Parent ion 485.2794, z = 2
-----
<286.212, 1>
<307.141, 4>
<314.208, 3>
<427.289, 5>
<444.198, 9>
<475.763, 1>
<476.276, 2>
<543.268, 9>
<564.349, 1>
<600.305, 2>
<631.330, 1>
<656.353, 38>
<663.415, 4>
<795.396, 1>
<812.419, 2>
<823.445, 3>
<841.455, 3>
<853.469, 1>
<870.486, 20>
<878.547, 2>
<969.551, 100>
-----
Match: VK(+86.04)LVHC(+57.02)K
ID confidence: very likely, 90%
Not ruled out: none
Elemental formula: C43H76N12O11S; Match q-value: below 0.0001; Taxon: Mus musculus; Observed mass: 968.544 Da
Peak annotations:
mz,ion
969.55,precursor
656.35,y5
870.49,y6
444.20,y3
543.27,y4
427.29,b3
663.42,b5
307.14,y2
314.21,b2
823.45,b6
476.28,precursor-H2O++
564.35,int K(+86.04)LVH
286.21,a2
853.47,y6-NH3

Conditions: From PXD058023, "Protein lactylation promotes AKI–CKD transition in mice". Derived from Mus musculus. Experimental condition: material: kidney. Proteins were subjected to digestion with trypsin. Spectrometer: timsTOF Pro. Peaks come from MaxQuant's processed lists, in which most multiply charged fragments are given as 1+.